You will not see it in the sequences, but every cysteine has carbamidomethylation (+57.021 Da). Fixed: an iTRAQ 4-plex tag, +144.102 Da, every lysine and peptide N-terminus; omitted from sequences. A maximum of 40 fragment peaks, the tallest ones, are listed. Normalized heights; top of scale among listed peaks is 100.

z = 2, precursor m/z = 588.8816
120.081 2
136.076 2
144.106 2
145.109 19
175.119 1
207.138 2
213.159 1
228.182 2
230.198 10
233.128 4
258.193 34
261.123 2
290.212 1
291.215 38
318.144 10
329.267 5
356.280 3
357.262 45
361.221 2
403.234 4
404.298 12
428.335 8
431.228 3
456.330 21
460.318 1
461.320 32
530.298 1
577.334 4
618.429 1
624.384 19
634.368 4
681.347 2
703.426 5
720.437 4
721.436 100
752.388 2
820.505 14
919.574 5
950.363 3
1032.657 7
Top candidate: LVVPYGLK (confidence 0.99)
Mods: only the fixed ones; Molecular formula: C52[13C]6H97N11[15N]2O12; Share of listed intensity explained: 88%; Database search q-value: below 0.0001; Measured neutral mass: 1175.749 Da
Peak labels:
120.081 2 unknown
136.076 2 imm Y
144.106 2 unknown
145.109 19 cleaved tag
175.119 1 unknown
207.138 2 unknown
213.159 1 unknown
228.182 2 unknown
230.198 10 a1
233.128 4 internal-PY-CO
258.193 34 b1
261.123 2 internal-PY
290.212 1 unknown
291.215 38 y1
318.144 10 internal-PYG
329.267 5 a2
356.280 3 unknown
357.262 45 b2
361.221 2 y5^2
403.234 4 unknown
404.298 12 y2
428.335 8 a3
431.228 3 internal-PYGL
456.330 21 b3
460.318 1 unknown
461.320 32 y3
530.298 1 unknown
577.334 4 unknown
618.429 1 unknown
624.384 19 y4
634.368 4 unknown
681.347 2 unknown
703.426 5 unknown
720.437 4 unknown
721.436 100 y5
752.388 2 unknown
820.505 14 y6
919.574 5 y7
950.363 3 unknown
1032.657 7 unknown

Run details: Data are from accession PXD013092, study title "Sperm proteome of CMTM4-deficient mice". Organism: Mus musculus. Conditions of this sample: material: sperm; itraq mix: Cmtm4 knockout and wild type. The protein sample was treated with trypsin for digestion. The instrument in this experiment was Q Exactive.